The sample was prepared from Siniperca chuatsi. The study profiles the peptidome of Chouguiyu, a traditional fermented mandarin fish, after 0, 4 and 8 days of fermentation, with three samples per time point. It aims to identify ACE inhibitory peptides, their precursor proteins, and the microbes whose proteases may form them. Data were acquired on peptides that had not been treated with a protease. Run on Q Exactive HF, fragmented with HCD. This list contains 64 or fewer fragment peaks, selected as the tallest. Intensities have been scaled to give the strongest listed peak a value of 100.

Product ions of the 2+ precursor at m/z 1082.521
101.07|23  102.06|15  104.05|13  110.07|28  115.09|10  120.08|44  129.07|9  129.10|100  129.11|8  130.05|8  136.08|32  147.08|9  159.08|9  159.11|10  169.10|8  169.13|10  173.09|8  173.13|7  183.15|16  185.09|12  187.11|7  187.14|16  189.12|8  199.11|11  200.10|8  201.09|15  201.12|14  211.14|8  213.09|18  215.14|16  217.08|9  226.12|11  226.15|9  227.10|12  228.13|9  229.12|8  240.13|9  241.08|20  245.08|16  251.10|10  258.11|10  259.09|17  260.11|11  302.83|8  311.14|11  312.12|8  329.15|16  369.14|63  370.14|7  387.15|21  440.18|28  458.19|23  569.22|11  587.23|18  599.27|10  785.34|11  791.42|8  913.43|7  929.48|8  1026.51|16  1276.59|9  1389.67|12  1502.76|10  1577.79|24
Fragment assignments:
189.12	y2
1577.79	y15
259.09	b2
387.15	b3
458.19	b4
587.23	b5
241.08	b2-18
369.14	b3-18
440.18	b4-18
569.22	b5-18
102.06	a1
311.14	internal-EQA-18
329.15	internal-EQA
599.27	internal-PDGTEV
101.07	immonium Q
136.08	immonium Y
Candidates: {"EEQAEPDGTEVADKISYLLG": 0.90}
Elemental formula: C93H146N22O37; Matched intensity: 35%; Order not shown by the fragments: P6-L18, L19-G20